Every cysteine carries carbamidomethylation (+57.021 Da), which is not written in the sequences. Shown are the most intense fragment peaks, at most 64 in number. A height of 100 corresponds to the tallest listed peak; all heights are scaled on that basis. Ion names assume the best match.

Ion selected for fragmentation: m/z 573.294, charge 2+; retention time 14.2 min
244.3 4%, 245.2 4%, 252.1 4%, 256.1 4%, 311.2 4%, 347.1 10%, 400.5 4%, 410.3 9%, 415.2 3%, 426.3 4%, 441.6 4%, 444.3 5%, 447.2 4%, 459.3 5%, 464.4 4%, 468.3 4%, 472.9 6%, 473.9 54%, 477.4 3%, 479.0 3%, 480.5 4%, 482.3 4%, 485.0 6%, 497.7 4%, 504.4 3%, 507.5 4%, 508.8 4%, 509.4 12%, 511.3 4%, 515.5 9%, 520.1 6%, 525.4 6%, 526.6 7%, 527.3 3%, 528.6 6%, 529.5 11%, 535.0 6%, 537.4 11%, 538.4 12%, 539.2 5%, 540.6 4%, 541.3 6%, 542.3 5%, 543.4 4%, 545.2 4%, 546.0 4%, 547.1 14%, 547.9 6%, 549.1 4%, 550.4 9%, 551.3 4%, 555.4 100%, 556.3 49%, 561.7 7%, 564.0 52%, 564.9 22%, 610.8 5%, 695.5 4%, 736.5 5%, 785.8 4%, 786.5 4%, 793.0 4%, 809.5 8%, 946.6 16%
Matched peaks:
| m/z | ion |
|---|---|
| 256.1 | y2 +TK[Label:13C(6)15N(2)] |
| 410.3 | y4 +GP |
| 509.4 | y5 +V |
| 695.5 | y7 +DA |
| 809.5 | y8 +N |
| 946.6 | y9 +H |
| 473.9 | y9^2+ |
| 736.5 | b7 |
| 564.0 | precursor-18^2+ |
Top candidate: AQHNDAVGPTK[Label:13C(6)15N(2)]
Confidence: firm
Close rivals: n/a
Calculated monoisotopic mass: 1144.5716 Da
Matched intensity: 27%
Source protein: NAD-specific glutamate dehydrogenase (gluD, Q99VD0)
Location: 60-70

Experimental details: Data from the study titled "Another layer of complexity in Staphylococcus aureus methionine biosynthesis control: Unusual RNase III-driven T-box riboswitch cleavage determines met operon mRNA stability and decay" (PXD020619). Species sampled: Staphylococcus aureus subsp. aureus str. Newman. Enzymatic digestion was performed using trypsin. Ions fragmented via CID. Fragment masses are of low resolution, good to about 0.5 m/z.